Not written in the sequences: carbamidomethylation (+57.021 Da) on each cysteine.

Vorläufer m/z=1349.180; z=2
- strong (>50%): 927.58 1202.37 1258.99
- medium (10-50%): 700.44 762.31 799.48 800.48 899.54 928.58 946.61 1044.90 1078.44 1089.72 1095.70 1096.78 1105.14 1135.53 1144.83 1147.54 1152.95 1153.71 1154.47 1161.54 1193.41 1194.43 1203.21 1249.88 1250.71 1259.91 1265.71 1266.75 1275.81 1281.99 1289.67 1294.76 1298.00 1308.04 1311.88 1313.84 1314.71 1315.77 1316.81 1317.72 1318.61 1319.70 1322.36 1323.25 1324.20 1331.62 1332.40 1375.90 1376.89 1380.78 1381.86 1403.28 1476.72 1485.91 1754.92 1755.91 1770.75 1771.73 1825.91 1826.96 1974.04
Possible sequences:
  FPRSVIVQPAGLN[+0.9840]SSTVAFDEADIY - highly likely
Mods: deamidation on N13; Intensity explained: 50%; Bond coverage: 12 of 24; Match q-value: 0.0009; Source protein: Transmembrane protein 106A (TMEM106A, Q96A25); Location: 115-139; Organism: Homo sapiens; Order not shown by the fragments: P2-I6, P9-A10, G11-L12, S14-V17, F19-A22
Peak labels: y17 (1770.75); y24^2+ (1275.81); b6 (700.44); b7 (799.48); b8 (927.58); b10 (1095.70); b12 (1265.71); b13 (1380.78); b17 (1754.92); b18 (1825.91); b22^2+ (1144.83); b23^2+ (1202.37); b24^2+ (1258.99); a8 (899.54); b7 isotope (800.48); b8 isotope (928.58); b10 isotope (1096.78); b12 isotope (1266.75); b13 isotope (1381.86); b17 isotope (1755.91); y17 isotope (1771.73); b18 isotope (1826.96)

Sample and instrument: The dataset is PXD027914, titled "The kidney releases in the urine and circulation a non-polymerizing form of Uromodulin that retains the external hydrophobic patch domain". Sample: Homo sapiens. Sample details: method: Orbitrap Fusion Lumos, chymotrypsin digest, CID. Peptides were produced with chymotrypsin as the protease. MS2 fragmentation method: CID. Low-resolution MS/MS; allow 0.5 m/z on fragment masses.